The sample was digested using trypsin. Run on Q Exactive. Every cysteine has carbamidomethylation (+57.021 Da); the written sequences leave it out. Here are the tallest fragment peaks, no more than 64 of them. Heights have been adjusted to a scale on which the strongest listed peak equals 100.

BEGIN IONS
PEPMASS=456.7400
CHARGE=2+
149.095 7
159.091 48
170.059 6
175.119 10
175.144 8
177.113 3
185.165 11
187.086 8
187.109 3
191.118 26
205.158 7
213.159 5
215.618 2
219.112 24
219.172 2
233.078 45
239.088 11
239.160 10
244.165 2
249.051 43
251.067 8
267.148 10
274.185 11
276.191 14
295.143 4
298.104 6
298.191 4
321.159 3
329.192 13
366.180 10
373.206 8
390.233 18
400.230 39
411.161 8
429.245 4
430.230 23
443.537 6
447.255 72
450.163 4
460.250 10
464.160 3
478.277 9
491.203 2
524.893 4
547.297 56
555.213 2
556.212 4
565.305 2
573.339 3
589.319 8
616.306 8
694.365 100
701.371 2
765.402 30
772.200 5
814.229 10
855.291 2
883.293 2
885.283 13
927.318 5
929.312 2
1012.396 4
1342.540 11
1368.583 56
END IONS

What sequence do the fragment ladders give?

Neutral mass 911.465 Da (precursor m/z 456.7400, 2+).

Reading the y ions from the C-terminus, with water plus a proton (19.018) as the start:
y1 175.119: +156.101 = R
y3 329.192: +154.073 = possibly G + P
y4 400.230: +71.038 = A
y5 547.297: +147.067 = F
y6 694.365: +147.068 = F
y7 765.402: +71.037 = A
Remainder from the last y ion to MH+: 147.07 = F

b series, N-terminal residue first, counted from a proton (1.007):
b2 219.112: +218.105 = possibly A + F
b3 366.180: +147.068 = F

These steps get as far as FAFFA{154.073}R, leaving the gaps open.

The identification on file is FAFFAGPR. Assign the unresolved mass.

The gap of 154.073 is GP, calculated 154.074.
Its calculated mass is 911.465 Da, and the precursor gives 911.465.

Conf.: very high, 99%
What each peak is: y1 (175.12), a2 (191.12), b2 (219.11), y3 (329.19), b3 (366.18), y4 (400.23), y5 (547.30), y6 (694.37), y7 (765.40)